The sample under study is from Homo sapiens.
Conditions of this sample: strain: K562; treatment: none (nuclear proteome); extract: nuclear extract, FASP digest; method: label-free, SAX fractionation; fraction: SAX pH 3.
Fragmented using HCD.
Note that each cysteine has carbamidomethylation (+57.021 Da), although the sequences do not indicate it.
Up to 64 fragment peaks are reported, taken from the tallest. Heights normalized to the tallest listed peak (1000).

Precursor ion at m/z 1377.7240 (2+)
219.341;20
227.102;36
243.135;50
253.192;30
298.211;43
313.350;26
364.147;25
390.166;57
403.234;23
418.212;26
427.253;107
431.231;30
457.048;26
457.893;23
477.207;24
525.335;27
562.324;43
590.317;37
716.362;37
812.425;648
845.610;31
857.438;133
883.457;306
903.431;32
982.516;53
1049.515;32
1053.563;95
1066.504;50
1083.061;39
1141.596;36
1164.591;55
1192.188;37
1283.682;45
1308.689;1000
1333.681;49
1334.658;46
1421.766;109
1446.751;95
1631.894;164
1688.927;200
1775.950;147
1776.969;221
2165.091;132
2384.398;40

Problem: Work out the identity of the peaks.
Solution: y14 (1308.689) | y8 (812.425) | y9 (883.457) | y18 (1688.927) | y17 (1631.894) | y19 (1775.950) | y22 (2165.091) | y15 (1421.766) | b4 (427.253) | y11 (1053.563) | b13 (1446.751) | int. EYP (390.166) | y23 2+ (1164.591) | y10 (982.516) | b9 (1066.504) | int. LE (243.135) | b12 (1333.681) | a5 (562.324) | b3 (298.211) | y22 2+ (1083.061) | b5 (590.317) | int. PE (227.102) | y3 (403.234)

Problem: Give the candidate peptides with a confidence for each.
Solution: ALLEYPEYSGPLLPASAVAPGPSALDR (99%)

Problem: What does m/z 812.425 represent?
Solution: mz=812.425; ion=y8; description=the last 8 residues (PGPSALDR), charge 1+

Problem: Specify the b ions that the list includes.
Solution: b3, b4, b5, b9, b12 and b13.